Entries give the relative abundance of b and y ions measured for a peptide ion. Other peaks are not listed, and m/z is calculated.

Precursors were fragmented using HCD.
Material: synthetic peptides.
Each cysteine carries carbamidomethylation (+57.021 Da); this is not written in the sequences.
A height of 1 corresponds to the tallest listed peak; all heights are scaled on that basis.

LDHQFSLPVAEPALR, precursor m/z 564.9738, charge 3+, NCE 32
    175.1190	0.16 [y1]
    228.6501	0.12 [y4(2+)]
    229.1183	0.01 [b2]
    288.2030	0.03 [y2]
    359.2401	0.05 [y3]
    364.6718	0.02 [b6(2+)]
    366.1772	0.06 [b3]
    421.2138	0.02 [b7(2+)]
    426.7505	0.30 [y8(2+)]
    456.2929	0.81 [y4]
    469.7402	0.10 [b8(2+)]
    483.2926	0.01 [y9(2+)]
    494.2358	0.12 [b4]
    585.3355	0.24 [y5]
    641.3042	0.10 [b5]
    656.3726	1.00 [y6]
    728.3362	0.18 [b6]
    755.4410	0.28 [y7]
    841.4203	0.32 [b7]
    852.4938	0.36 [y8]
    1037.5415	0.03 [b9]

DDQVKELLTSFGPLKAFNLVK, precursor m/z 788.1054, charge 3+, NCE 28
    147.1128	0.66 [y1]
    231.0612	0.07 [b2]
    246.1812	0.26 [y2]
    359.1198	0.63 [b3]
    458.1881	0.33 [b4]
    515.3264	0.38 [y9(2+)]
    543.8372	0.32 [y10(2+)]
    617.3713	0.16 [y11(2+)]
    660.8873	0.22 [y12(2+)]
    667.3353	0.14 [b12(2+)]
    691.4138	0.20 [y6]
    711.4112	0.54 [y13(2+)]
    715.3257	0.12 [b6]
    767.9532	0.31 [y14(2+)]
    819.5087	0.15 [y7]
    824.4952	0.34 [y15(2+)]
    828.4098	0.22 [b7]
    889.0165	0.57 [y16(2+)]
    941.4938	0.21 [b8]
    945.5040	0.08 [b17(2+)]
    953.0640	1.00 [y17(2+)]
    1029.6455	0.20 [y9]
    1059.0675	0.18 [b19(2+)]
    1086.6670	0.30 [y10]
    1108.6017	0.18 [b20(2+)]
    1129.5735	0.11 [b10]

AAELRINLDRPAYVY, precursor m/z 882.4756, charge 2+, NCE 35
    143.0815	0.28 [b2]
    182.0812	0.09 [y1]
    272.1241	0.39 [b3]
    281.1496	0.13 [y2]
    384.7218	0.01 [b7(2+)]
    385.2082	0.08 [b4]
    441.2638	0.04 [b8(2+)]
    444.2129	0.02 [y3]
    498.7773	0.02 [b9(2+)]
    541.3093	0.18 [b5]
    576.8278	0.37 [b10(2+)]
    612.3028	0.06 [y5]
    625.3542	0.02 [b11(2+)]
    654.3933	0.04 [b6]
    660.8727	0.07 [b12(2+)]
    690.3751	0.05 [y11(2+)]
    742.4044	0.18 [b13(2+)]
    746.9172	1.00 [y12(2+)]
    768.4039	0.67 [y6]
    791.9387	0.17 [b14(2+)]
    811.4385	0.02 [y13(2+)]
    846.9570	0.02 [y14(2+)]
    881.5203	0.07 [b8]
    883.4308	0.09 [y7]
    996.5472	0.60 [b9]
    1110.5579	0.24 [y9]
    1152.6484	0.02 [b10]
    1223.6418	0.24 [y10]

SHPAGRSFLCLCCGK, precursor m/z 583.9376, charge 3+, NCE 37
    147.1128	0.12 [y1]
    204.1343	0.17 [y2]
    225.0982	1.00 [b2]
    364.1649	0.28 [y3]
    524.1956	0.19 [y4]
    557.2665	0.02 [b10(2+)]
    637.2796	0.09 [y5]
    679.3123	0.02 [y11(2+)]
    714.8309	0.10 [y12(2+)]
    763.3572	0.73 [y13(2+)]
    797.3103	0.08 [y6]
    910.3943	0.02 [y7]
    1428.6544	0.01 [y12]

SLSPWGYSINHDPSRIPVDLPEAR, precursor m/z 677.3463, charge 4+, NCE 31
    175.1190	0.09 [y1]
    201.1234	0.49 [b2]
    236.6293	0.03 [y4(2+)]
    246.1561	0.27 [y2]
    288.1554	0.15 [b3]
    448.7455	0.02 [y8(2+)]
    472.2514	0.09 [y4]
    534.6180	0.04 [y14(3+)]
    585.3355	0.34 [y5]
    610.3270	0.03 [y16(3+)]
    639.3376	0.06 [y17(3+)]
    675.3804	1.00 [y12(2+)]
    693.6921	0.09 [y18(3+)]
    700.3624	0.06 [y6]
    712.6993	0.44 [y19(3+)]
    732.8939	0.15 [y13(2+)]
    774.7257	0.32 [y20(3+)]
    801.4233	0.18 [y14(2+)]
    807.0766	0.37 [y21(3+)]
    836.0873	0.20 [y22(3+)]
    858.4448	0.18 [y15(2+)]
    896.4836	0.11 [y8]
    914.9869	0.07 [y16(2+)]
    958.5029	0.18 [y17(2+)]
    1009.5677	0.02 [y9]
    1040.0345	0.06 [y18(2+)]
    1061.5212	0.02 [b19(2+)]
    1068.5453	0.26 [y19(2+)]
    1161.5850	0.11 [y20(2+)]
    1349.7535	0.04 [y12]

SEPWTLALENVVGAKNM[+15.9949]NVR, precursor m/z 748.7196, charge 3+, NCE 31
    175.1190	0.27 [y1]
    217.0819	0.29 [b2]
    314.1347	0.04 [b3]
    389.2054	0.06 [y6(2+)]
    453.2347	0.09 [y8(2+)]
    502.7689	0.07 [y9(2+)]
    552.3032	0.06 [y10(2+)]
    609.3246	0.19 [y11(2+)]
    649.3086	0.10 [y5]
    673.8459	0.18 [y12(2+)]
    714.3457	0.07 [b6]
    730.3879	0.54 [y13(2+)]
    765.9065	0.68 [y14(2+)]
    777.4036	0.09 [y6]
    822.4485	0.39 [y15(2+)]
    848.4407	0.09 [y7]
    855.4465	0.61 [b16(2+)]
    872.9724	1.00 [y16(2+)]
    905.4622	0.49 [y8]
    966.0120	0.45 [y17(2+)]
    1004.5306	0.41 [y9]
    1014.5384	0.30 [y18(2+)]
    1346.6846	0.07 [y12]

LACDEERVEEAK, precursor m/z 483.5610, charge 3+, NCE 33
    147.1128	0.28 [y1]
    185.1284	0.19 [b2]
    218.1499	0.39 [y2]
    347.1925	0.06 [y3]
    430.7273	0.04 [y7(2+)]
    476.2351	0.04 [y4]
    495.2485	0.13 [y8(2+)]
    552.7620	0.16 [y9(2+)]
    575.3035	0.02 [y5]
    632.7773	0.96 [y10(2+)]
    668.2959	1.00 [y11(2+)]
    731.4046	0.04 [y6]
    1104.5167	0.05 [y9]

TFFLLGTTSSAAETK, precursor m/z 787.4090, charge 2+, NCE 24
    147.1128	0.02 [y1]
    248.1605	0.05 [y2]
    249.1234	0.22 [b2]
    377.2031	0.03 [y3]
    396.1918	0.41 [b3]
    448.2402	0.04 [y4]
    509.2758	0.28 [b4]
    519.2773	0.02 [y5]
    533.2748	0.02 [y11(2+)]
    589.8168	0.02 [y12(2+)]
    606.3093	0.05 [y6]
    622.3599	0.13 [b5]
    663.3510	0.08 [y13(2+)]
    679.3813	0.03 [b6]
    693.3414	0.10 [y7]
    736.8852	0.01 [y14(2+)]
    780.4291	0.02 [b7]
    794.3890	0.15 [y8]
    881.4767	0.01 [b8]
    895.4367	0.17 [y9]
    952.4582	1.00 [y10]
    968.5088	0.01 [b9]
    1065.5422	0.43 [y11]
    1126.5779	0.01 [b11]
    1178.6263	0.14 [y12]
    1197.6150	0.01 [b12]
    1325.6947	0.11 [y13]
    1427.7053	0.01 [b14]

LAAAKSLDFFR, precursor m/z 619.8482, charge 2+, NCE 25
    175.1190	0.07 [y1]
    185.1284	0.21 [b2]
    256.1656	0.40 [b3]
    322.1874	0.02 [y2]
    327.2027	0.33 [b4]
    328.2105	0.02 [b7(2+)]
    455.2976	0.11 [b5]
    456.7505	0.14 [y7(2+)]
    469.2558	0.49 [y3]
    492.2691	0.17 [y8(2+)]
    527.7877	0.87 [y9(2+)]
    542.3297	0.13 [b6]
    563.3062	0.43 [y10(2+)]
    584.2827	0.11 [y4]
    655.4138	0.05 [b7]
    697.3668	0.20 [y5]
    770.4407	0.36 [b8]
    784.3988	1.00 [y6]
    912.4938	0.47 [y7]
    917.5091	0.02 [b9]
    983.5309	0.21 [y8]
    1054.5680	0.18 [y9]
    1064.5775	0.06 [b10]

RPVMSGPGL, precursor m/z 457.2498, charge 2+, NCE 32
    132.1019	0.13 [y1]
    189.1234	0.01 [y2]
    242.6387	0.01 [b4(2+)]
    254.1611	0.03 [b2]
    286.1761	0.28 [y3]
    314.6654	0.02 [b6(2+)]
    343.1976	0.05 [y4]
    353.2296	0.07 [b3]
    363.1918	0.01 [b7(2+)]
    391.7025	0.02 [b8(2+)]
    430.2296	0.01 [y5]
    484.2701	0.08 [b4]
    561.2701	0.01 [y6]
    571.3021	0.09 [b5]
    628.3235	1.00 [b6]
    725.3763	0.01 [b7]
    782.3978	0.42 [b8]

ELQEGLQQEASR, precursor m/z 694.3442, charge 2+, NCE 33
    175.1190	0.11 [y1]
    243.1339	0.08 [b2]
    262.1510	0.18 [y2]
    333.1881	0.26 [y3]
    359.6776	0.02 [y6(2+)]
    371.1925	0.11 [b3]
    462.2307	0.25 [y4]
    500.2351	0.02 [b4]
    557.2566	0.03 [b5]
    590.2892	0.42 [y5]
    629.8229	0.01 [y11(2+)]
    670.3406	0.02 [b6]
    718.3478	0.53 [y6]
    831.4319	0.22 [y7]
    888.4534	1.00 [y8]
    1017.4960	0.76 [y9]
    1145.5546	0.22 [y10]
    1258.6385	0.01 [y11]

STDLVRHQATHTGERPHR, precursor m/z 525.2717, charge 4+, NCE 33
    175.1190	0.11 [y1]
    189.0870	0.07 [b2]
    304.1139	0.06 [b3]
    476.2397	0.08 [y12(3+)]
    495.2548	0.06 [y8(2+)]
    516.2664	0.04 [b5]
    528.2734	0.06 [y13(3+)]
    545.7787	0.06 [y9(2+)]
    561.2963	0.22 [y14(3+)]
    581.2972	0.13 [y10(2+)]
    598.9910	0.30 [y15(3+)]
    637.3333	1.00 [y16(3+)]
    645.3265	0.05 [y11(2+)]
    671.0158	0.20 [y17(3+)]
    674.3419	0.04 [b12(2+)]
    713.8560	0.05 [y12(2+)]

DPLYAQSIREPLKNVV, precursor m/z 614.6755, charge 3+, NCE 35
    118.0863	0.09 [y1]
    213.0870	1.00 [b2]
    217.1547	0.17 [y2]
    326.1711	0.75 [b3]
    331.1976	0.07 [y3]
    459.2926	0.15 [y4]
    489.2344	0.14 [b4]
    577.8482	0.04 [y10(2+)]
    677.3961	0.30 [y12(2+)]
    692.3670	0.05 [b12(2+)]
    756.4145	0.05 [b13(2+)]
    758.9277	0.34 [y13(2+)]
    815.4698	0.14 [y14(2+)]
    954.5731	0.04 [y8]
    1067.6571	0.04 [y9]
    1154.6892	0.09 [y10]
    1353.7849	0.03 [y12]

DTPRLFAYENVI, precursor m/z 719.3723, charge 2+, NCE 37
    132.1019	0.17 [y1]
    217.0819	0.19 [b2]
    231.1703	0.26 [y2]
    345.2133	0.01 [y3]
    365.6978	0.01 [b6(2+)]
    401.2163	0.07 [b7(2+)]
    470.2358	0.15 [b4]
    474.2558	0.02 [y4]
    482.7480	0.06 [b8(2+)]
    547.2693	0.03 [b9(2+)]
    583.3198	0.13 [b5]
    653.8250	0.06 [b11(2+)]
    730.3882	0.34 [b6]
    801.4254	0.98 [b7]
    964.4887	0.75 [b8]
    1093.5312	1.00 [b9]
    1207.5742	0.98 [b10]
    1221.6626	0.04 [y10]
    1306.6426	0.02 [b11]